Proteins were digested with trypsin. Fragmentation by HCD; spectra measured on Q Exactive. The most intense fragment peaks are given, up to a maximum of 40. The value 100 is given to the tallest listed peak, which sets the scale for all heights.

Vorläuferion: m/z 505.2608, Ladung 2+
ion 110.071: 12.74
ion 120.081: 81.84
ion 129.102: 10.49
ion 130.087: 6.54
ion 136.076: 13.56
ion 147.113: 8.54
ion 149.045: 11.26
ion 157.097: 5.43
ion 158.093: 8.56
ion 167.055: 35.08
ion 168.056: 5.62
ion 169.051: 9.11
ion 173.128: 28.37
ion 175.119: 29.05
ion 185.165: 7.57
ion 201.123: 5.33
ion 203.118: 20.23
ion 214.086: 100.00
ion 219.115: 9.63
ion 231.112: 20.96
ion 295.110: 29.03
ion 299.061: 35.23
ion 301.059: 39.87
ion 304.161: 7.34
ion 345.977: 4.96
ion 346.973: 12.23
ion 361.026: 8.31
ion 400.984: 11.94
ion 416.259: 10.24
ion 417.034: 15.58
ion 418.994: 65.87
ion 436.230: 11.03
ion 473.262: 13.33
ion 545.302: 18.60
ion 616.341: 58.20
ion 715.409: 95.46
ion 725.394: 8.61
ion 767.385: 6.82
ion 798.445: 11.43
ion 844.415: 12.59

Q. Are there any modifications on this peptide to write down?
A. Yes. Modification(s): oxidation on M2.

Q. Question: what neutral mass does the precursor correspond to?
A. 1008.507 Da, where the mass equals 2 times (m/z − 1.00728).

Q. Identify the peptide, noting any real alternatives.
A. FM[Oxidation]VAEQLR (0.99)

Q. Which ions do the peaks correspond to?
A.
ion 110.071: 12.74 [unassigned]
ion 120.081: 81.84 [immonium F]
ion 129.102: 10.49 [unassigned]
ion 130.087: 6.54 [unassigned]
ion 136.076: 13.56 [unassigned]
ion 147.113: 8.54 [unassigned]
ion 149.045: 11.26 [unassigned]
ion 157.097: 5.43 [unassigned]
ion 158.093: 8.56 [y1-NH3]
ion 167.055: 35.08 [unassigned]
ion 168.056: 5.62 [unassigned]
ion 169.051: 9.11 [unassigned]
ion 173.128: 28.37 [unassigned]
ion 175.119: 29.05 [y1]
ion 185.165: 7.57 [unassigned]
ion 201.123: 5.33 [unassigned]
ion 203.118: 20.23 [unassigned]
ion 214.086: 100.00 [unassigned]
ion 219.115: 9.63 [unassigned]
ion 231.112: 20.96 [b2-CH4SO]
ion 295.110: 29.03 [b2]
ion 299.061: 35.23 [unassigned]
ion 301.059: 39.87 [unassigned]
ion 304.161: 7.34 [unassigned]
ion 345.977: 4.96 [unassigned]
ion 346.973: 12.23 [unassigned]
ion 361.026: 8.31 [unassigned]
ion 400.984: 11.94 [unassigned]
ion 416.259: 10.24 [y3]
ion 417.034: 15.58 [unassigned]
ion 418.994: 65.87 [unassigned]
ion 436.230: 11.03 [unassigned]
ion 473.262: 13.33 [parent-CH4SO^2+]
ion 545.302: 18.60 [y4]
ion 616.341: 58.20 [y5]
ion 715.409: 95.46 [y6]
ion 725.394: 8.61 [unassigned]
ion 767.385: 6.82 [unassigned]
ion 798.445: 11.43 [y7-CH4SO]
ion 844.415: 12.59 [unassigned]

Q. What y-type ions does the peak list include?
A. y1, y3, y4, y5 and y6.

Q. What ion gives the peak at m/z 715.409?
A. The signal at m/z 715.409 corresponds to y6, namely the last 6 residues (VAEQLR), charge 1+.